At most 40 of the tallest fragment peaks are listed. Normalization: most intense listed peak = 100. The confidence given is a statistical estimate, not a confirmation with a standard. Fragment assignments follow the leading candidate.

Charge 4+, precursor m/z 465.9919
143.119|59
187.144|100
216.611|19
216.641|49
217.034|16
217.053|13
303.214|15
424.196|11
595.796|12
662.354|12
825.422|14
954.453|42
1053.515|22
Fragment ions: 303.214 -> y2 +KR | 662.354 -> y5 +ETE | 825.422 -> y6 +Y | 954.453 -> y7 +E | 1053.515 -> y8 +V | 595.796 -> y9²⁺ +H | 143.119 -> a2 | 424.196 -> int NTAH
Assignment: GITINTAHVEYETEKR, high
Calculated monoisotopic mass: 1859.9377 Da
Error: +0.4 ppm
Matched intensity: 49%
Bonds covered: 6 of 15
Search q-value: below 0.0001
Protein's organism: Streptococcus mutans
Neutral mass: 1859.938 Da
Order taken from the database: G1-A7, E12-E14, K15-R16

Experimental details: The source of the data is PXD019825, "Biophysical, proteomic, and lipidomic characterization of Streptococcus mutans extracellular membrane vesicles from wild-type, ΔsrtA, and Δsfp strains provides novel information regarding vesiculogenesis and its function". Sample: Streptococcus mutans serotype C. Conditions of this sample: material: cytoplasmic membrane; medium: Terleckyj defined medium; genotype: srtA deletion. The digestion used trypsin. Data were collected on Q Exactive HF.